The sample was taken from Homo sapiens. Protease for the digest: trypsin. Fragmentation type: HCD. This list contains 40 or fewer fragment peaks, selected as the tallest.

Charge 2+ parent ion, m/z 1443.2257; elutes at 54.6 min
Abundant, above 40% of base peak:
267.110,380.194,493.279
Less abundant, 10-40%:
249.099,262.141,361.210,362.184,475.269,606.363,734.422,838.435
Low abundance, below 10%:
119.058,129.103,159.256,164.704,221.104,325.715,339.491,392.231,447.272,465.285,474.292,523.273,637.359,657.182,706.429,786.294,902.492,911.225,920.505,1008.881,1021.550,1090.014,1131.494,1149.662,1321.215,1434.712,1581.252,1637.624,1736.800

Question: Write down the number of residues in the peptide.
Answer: Its length is 25 residues.

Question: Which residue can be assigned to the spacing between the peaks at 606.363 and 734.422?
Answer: It works out to 128.059, which fits glutamine (Q) (residue mass 128.059).

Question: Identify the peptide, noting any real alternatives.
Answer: EHIIIQWTKPESDGGNEISNYLVDK (confidence 0.99)

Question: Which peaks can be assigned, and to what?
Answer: 129.103 = y1-H2O+; 249.099 = b2-H2O+; 262.141 = y2+; 267.110 = b2+; 361.210 = y3+; 362.184 = b3-H2O+; 380.194 = b3+; 465.285 = a4+; 474.292 = y4+; 475.269 = b4-H2O+; 493.279 = b4+; 606.363 = b5+; 637.359 = y5+; 706.429 = a6+; 734.422 = b6+; 838.435 = y7+; 902.492 = b7-H2O+; 920.505 = b7+; 1021.550 = b8+; 1434.712 = p-NH3++; 1736.800 = y16+

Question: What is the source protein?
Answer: Titin (TTN, Q8WZ42), residues 30181 to 30205.

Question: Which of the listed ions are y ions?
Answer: y2, y3, y4, y5, y7 and y16.

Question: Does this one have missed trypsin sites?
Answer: Count: 0.